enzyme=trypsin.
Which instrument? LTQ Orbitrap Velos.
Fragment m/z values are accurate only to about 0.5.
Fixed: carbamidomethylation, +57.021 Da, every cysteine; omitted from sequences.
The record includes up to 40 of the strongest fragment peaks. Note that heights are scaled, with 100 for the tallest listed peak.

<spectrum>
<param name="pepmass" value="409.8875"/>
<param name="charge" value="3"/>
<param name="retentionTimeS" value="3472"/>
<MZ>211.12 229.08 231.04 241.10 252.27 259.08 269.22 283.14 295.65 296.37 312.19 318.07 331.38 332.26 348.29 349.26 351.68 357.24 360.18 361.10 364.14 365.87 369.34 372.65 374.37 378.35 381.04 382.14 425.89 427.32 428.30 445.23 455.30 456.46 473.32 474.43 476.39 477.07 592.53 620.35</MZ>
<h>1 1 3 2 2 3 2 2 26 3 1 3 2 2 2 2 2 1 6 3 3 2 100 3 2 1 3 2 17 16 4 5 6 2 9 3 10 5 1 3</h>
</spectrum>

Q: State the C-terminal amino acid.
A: That is arginine (R).

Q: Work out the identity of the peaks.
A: [(295.65, "y5++"), (369.34, "y6++ +F"), (425.89, "y7++ +L"), (476.39, "y8++ +T"), (259.08, "b2-H2O"), (473.32, "b4-H2O"), (620.35, "b5-H2O"), (474.43, "b4-H2O 13C")]

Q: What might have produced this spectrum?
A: EFTLFSATRR
Reliability: 0.99